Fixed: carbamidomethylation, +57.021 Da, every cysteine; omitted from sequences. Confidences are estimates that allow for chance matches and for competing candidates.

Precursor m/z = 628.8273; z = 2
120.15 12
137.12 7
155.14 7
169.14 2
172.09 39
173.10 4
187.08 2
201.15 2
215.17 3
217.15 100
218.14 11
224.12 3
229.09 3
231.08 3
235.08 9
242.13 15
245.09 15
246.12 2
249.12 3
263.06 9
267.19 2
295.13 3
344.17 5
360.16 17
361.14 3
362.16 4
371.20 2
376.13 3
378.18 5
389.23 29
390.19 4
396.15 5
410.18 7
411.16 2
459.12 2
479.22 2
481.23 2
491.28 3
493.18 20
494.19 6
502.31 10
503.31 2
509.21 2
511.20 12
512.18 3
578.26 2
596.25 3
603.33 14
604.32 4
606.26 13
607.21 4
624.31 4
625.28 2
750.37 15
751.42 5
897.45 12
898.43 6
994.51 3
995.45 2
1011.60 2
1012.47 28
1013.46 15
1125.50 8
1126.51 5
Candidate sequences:
* MLDFFTIFSK[+8.0142] - almost certain, 99%
Mods: a heavy SILAC label on K10
Chemical formula: C55[13C]6H89N9[15N]2O15S
Explained intensity: 62%
Bond coverage: 9 of 9
Neutral mass: 1255.640 Da
Order not shown by the fragments: none
Interpreted peaks:
imm F: 120.15
y1-H2O: 137.12
y1: 155.14
a2: 217.15
y2-H2O: 224.12
y2: 242.13
b2: 245.09
b3: 360.16
b3 M+1: 361.14
y3-H2O: 371.20
y3: 389.23
y3 M+1: 390.19
a4: 479.22
y4: 502.31
y4 M+1: 503.31
y5: 603.33
y5 M+1: 604.32
y6: 750.37
y6 M+1: 751.42
y7: 897.45
y7 M+1: 898.43
y8-H2O: 994.51
y8: 1012.47
y8 M+1: 1013.46
y9: 1125.50
y9 M+1: 1126.51

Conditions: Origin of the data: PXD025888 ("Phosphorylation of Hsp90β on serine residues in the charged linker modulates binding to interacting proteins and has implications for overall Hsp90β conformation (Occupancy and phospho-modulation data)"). Sampled organism(s): Homo sapiens. These spectra were measured on Orbitrap Fusion. Expect fragment mass errors of up to 0.5 m/z.